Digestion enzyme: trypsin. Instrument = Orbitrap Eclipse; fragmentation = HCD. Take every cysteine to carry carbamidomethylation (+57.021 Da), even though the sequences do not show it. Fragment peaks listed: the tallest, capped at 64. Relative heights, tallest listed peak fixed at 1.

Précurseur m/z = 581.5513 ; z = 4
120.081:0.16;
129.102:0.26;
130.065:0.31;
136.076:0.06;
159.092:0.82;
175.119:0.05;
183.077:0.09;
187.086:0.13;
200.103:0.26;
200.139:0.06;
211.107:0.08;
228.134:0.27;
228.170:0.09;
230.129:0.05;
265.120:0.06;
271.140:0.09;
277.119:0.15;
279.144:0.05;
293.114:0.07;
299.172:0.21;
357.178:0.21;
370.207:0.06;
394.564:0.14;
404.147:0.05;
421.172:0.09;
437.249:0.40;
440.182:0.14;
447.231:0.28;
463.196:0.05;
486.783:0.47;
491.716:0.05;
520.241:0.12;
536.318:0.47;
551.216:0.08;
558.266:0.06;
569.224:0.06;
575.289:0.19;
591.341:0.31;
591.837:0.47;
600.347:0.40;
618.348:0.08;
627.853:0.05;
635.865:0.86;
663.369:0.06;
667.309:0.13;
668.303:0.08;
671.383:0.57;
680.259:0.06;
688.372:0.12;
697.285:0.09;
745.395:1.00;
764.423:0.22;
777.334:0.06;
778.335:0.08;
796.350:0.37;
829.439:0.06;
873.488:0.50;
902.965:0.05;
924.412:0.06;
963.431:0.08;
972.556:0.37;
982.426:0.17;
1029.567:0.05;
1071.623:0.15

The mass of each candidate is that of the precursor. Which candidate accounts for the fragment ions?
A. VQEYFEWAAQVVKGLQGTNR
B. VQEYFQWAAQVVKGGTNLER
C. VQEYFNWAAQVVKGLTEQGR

Option A. b and y ion matches: 21 for A, 5 for B and 5 for C.

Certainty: high, 99%
Ion assignments: {"120.081": "imm F", "136.076": "imm Y", "159.092": "imm W", "175.119": "y1", "200.103": "int. AQ", "200.139": "a2", "211.107": "b2-NH3", "228.134": "b2", "228.170": "int. VK", "265.120": "int. EY-CO", "271.140": "int. AAQ", "277.119": "int. FE", "279.144": "y5-H2O++", "293.114": "int. EY", "299.172": "int. AQV", "357.178": "b3", "370.207": "int. AAQV", "421.172": "int. QEY", "437.249": "y8++", "440.182": "int. EYF", "447.231": "y4", "463.196": "int. FEW", "486.783": "y9++", "520.241": "b4", "536.318": "y10++", "558.266": "y5-NH3", "569.224": "int. EYFE", "575.289": "y5", "591.341": "y11-H2O++", "591.837": "y11-NH3++", "600.347": "y11++", "635.865": "y12++", "667.309": "b5", "671.383": "y13++", "688.372": "y6", "745.395": "y7", "764.423": "y14++", "778.335": "b6-H2O", "796.350": "b6", "873.488": "y8", "972.556": "y9", "982.426": "b7", "1071.623": "y10"}